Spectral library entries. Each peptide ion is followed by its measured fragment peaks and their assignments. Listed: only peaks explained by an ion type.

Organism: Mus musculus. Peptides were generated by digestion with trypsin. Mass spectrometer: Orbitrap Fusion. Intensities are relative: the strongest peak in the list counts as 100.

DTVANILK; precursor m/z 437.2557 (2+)
129.10; 21% = y1-H2O
130.09; 27% = y1-NH3
143.12; 4% = int VA-CO
147.11; 47% = y1
171.11; 4% = int VA
189.09; 8% = a2
199.07; 12% = b2-H2O
217.08; 9% = b2
227.17; 5% = int IL
244.17; 16% = y4²⁺
260.20; 4% = y2
288.16; 11% = a3
298.14; 16% = b3-H2O
316.15; 24% = b3
341.22; 6% = int NIL
387.19; 17% = b4
412.25; 15% = int ANIL
469.31; 6% = y4-H2O
470.30; 13% = y4-NH3
487.33; 12% = y4
541.34; 4% = y5-NH3
558.36; 100% = y5
657.43; 17% = y6
Posterior probability: 98%

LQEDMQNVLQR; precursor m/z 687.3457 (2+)
175.12; 27% = y1
214.16; 7% = a2
225.12; 28% = b2-NH3
242.15; 52% = b2
303.18; 17% = y2
371.19; 6% = b3
416.26; 28% = y3
515.33; 12% = y4
612.34; 6% = y5-NH3
621.80; 17% = y10-H2O²⁺
622.30; 24% = y10-NH3²⁺
629.38; 27% = y5
740.40; 7% = y6-NH3
757.43; 34% = y6
888.48; 39% = y7
889.48; 39% = y7 13C
1003.50; 47% = y8
1114.53; 14% = y9-H2O
1115.53; 17% = y9-NH3
1132.54; 100% = y9
1243.57; 7% = y10-NH3
Posterior probability: 99%

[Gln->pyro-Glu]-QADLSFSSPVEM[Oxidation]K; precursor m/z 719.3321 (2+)
120.08; 39% = immonium F
129.10; 33% = y1-H2O
147.11; 27% = y1
270.11; 24% = a3
284.16; 21% = int SPV
294.15; 51% = y2
298.10; 52% = b3
383.19; 65% = a4
411.19; 36% = b4
480.21; 100% = b5-H2O
498.22; 61% = b5
555.32; 38% = y5-CH4SO
619.31; 82% = y5
642.34; 32% = y6-CH4SO
706.34; 50% = y6
729.38; 43% = y7-CH4SO
793.38; 83% = y7
876.44; 41% = y8-CH4SO
940.44; 47% = y8
941.44; 55% = y8 13C
963.48; 44% = y9-CH4SO
1027.48; 47% = y9
Posterior probability: 99%

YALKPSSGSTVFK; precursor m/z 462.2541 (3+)
120.08; 12% = immonium F
129.10; 83% = y1-H2O
130.09; 9% = y1-NH3
136.08; 100% = immonium Y
147.11; 15% = y1
173.13; 3% = int TV-CO
185.09; 3% = int PS
201.12; 23% = int TV
207.11; 23% = a2
235.11; 9% = b2
242.19; 6% = int LK
294.18; 12% = y2
393.25; 4% = y3
455.24; 8% = y9²⁺
494.30; 3% = y4
519.28; 4% = y10²⁺
638.35; 3% = y6
707.38; 3% = y7-H2O
725.38; 7% = y7
812.42; 12% = y8
891.46; 10% = b9
909.46; 52% = y9
Posterior probability: 99%